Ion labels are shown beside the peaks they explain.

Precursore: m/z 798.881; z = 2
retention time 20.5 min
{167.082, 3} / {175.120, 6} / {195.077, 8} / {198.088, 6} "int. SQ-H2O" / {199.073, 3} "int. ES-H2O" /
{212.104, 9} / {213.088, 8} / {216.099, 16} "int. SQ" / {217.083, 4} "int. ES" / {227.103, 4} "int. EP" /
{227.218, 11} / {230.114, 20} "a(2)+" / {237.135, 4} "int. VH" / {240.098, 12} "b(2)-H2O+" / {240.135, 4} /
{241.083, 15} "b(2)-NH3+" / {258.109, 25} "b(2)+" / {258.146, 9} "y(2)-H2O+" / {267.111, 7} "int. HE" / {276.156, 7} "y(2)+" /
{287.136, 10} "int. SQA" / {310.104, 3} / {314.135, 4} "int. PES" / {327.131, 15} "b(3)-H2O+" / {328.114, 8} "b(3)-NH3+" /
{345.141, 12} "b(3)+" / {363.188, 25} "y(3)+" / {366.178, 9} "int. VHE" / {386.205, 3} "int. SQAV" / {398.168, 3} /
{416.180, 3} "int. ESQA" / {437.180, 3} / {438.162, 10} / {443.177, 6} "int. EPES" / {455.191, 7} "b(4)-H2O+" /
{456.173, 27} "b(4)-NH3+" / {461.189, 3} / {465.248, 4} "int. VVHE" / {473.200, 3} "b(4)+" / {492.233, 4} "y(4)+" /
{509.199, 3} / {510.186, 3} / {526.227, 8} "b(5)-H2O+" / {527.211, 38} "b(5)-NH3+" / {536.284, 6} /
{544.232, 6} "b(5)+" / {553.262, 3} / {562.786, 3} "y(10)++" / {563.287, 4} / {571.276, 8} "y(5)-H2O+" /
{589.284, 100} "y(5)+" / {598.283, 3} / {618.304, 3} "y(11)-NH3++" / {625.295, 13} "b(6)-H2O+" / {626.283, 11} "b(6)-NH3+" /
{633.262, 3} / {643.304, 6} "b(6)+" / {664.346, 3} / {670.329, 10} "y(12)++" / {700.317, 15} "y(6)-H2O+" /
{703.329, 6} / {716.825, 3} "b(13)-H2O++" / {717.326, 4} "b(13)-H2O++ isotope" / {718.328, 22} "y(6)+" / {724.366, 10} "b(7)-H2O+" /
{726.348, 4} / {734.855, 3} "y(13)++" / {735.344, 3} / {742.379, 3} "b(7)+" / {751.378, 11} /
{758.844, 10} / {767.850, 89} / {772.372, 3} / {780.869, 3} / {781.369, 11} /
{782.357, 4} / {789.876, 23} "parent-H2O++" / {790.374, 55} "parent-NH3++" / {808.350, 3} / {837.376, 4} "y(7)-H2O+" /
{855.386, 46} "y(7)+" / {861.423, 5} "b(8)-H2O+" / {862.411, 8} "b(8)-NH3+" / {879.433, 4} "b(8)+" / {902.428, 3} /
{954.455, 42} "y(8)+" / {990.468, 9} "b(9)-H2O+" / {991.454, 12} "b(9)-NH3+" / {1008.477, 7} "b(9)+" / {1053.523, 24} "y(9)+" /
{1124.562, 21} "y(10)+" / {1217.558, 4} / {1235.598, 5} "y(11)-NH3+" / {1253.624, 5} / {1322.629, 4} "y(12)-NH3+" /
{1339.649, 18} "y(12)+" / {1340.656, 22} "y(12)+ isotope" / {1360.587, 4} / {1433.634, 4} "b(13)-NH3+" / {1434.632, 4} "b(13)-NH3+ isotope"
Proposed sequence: QESQAVVHEPESEK - 0.99
Theoretical neutral mass: 1595.7427 Da; Matched intensity: 77%; Specificity: one end was not made by the enzyme; Order not shown by the fragments: E13-K14

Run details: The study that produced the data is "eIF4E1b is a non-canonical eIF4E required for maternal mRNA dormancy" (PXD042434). This one is from Danio rerio. Protein cleavage by trypsin. The method of fragmentation was HCD.